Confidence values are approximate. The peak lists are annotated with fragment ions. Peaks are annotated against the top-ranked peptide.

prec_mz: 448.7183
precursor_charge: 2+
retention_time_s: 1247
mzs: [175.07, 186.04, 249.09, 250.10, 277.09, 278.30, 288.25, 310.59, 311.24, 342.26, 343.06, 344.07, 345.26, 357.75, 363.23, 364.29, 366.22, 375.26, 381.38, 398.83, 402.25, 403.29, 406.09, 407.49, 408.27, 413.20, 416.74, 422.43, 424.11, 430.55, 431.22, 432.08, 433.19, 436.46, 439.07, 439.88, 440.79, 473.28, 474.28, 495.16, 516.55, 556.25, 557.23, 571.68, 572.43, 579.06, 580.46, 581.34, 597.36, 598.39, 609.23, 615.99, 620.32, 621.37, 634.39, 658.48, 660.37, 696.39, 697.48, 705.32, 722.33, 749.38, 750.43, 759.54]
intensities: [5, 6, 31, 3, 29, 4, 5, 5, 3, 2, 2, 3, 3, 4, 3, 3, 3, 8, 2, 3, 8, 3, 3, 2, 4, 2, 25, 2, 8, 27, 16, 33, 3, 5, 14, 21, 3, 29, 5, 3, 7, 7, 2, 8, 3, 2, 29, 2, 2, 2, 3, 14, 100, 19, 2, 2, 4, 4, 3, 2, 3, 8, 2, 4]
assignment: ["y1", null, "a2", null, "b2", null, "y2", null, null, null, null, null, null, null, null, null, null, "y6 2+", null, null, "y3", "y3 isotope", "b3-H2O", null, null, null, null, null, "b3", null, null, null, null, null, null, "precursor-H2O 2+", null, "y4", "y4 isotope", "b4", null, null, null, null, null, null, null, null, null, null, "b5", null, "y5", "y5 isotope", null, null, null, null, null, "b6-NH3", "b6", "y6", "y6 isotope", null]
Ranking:
1. FEM[+15.9949]ANIR (99%)
Mods: oxidation on M3; Chemical formula: C38H61N11O12S; Precursor mass error: -0.2 ppm; Intensity explained: 51%; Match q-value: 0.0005; Order not fixed by the main ion series: none

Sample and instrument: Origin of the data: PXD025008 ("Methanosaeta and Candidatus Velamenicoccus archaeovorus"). Recorded for this sample: run type: fraction series; organism: Methanosaeta and Candidatus Velamenicoccus archaeovorus (enrichment culture); material: cells; medium: methanogenic medium with limonene as carbon source; fraction: gel slice 02. The digesting enzyme was trypsin. Measured on LTQ Orbitrap Velos (CID). Fragments were measured at unit resolution, so match them within 0.5 m/z.